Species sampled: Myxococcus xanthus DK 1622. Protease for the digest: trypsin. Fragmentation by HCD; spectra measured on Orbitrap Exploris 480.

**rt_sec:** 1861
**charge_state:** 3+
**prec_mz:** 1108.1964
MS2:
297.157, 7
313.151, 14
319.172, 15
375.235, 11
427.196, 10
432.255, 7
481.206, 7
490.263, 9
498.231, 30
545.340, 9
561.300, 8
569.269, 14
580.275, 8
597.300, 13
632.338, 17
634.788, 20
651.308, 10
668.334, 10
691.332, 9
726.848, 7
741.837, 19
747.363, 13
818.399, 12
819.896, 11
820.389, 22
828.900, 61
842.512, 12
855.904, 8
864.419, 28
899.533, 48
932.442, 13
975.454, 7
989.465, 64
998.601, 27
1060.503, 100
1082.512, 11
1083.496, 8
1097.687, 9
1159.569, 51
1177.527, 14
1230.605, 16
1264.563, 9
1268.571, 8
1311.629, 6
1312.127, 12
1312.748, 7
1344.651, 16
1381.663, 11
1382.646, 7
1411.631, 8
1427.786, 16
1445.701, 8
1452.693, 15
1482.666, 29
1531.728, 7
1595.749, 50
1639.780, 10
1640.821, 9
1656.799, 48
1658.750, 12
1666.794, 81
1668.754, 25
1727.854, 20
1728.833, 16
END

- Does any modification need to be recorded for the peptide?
  None to report.

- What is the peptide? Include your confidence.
  * DVPAQEWDHVSFAIAPNTNAVAGNADAADVTR: very high, 99%

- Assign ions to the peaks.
  1060.503 is y11, 1666.794 is b15, 989.465 is y10, 828.900 is y17++, 1159.569 is y12, 1595.749 is b14, 1656.799 is y17, 498.231 is int. PNTNA, 1482.666 is b13, 864.419 is y18++, 820.389 is y17-NH3++, 741.837 is b13++, 632.338 is y6, 1230.605 is y13, 1344.651 is y14, 1177.527 is b10, 313.151 is int. PNT, 747.363 is y7, 932.442 is y9, 597.300 is int. PNTNAV, 818.399 is y8, 819.896 is y17-H2O++, 375.235 is y3, 1082.512 is b20++, 427.196 is int. PNTN, 1639.780 is y17-NH3, 490.263 is y4, 1264.563 is b11, 1445.701 is y15, 561.300 is y5, 855.904 is y18-NH3++, 1411.631 is b12, 297.157 is int. PAQ

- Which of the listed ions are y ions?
  y3, y4, y5, y6, y7, y8, y9, y10, y11, y12, y13, y14, y15, y17 and y18.

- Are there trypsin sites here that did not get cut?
  No, none.

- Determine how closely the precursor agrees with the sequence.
  The calculated value is m/z 1108.1956, and the resulting error is +0.7 ppm.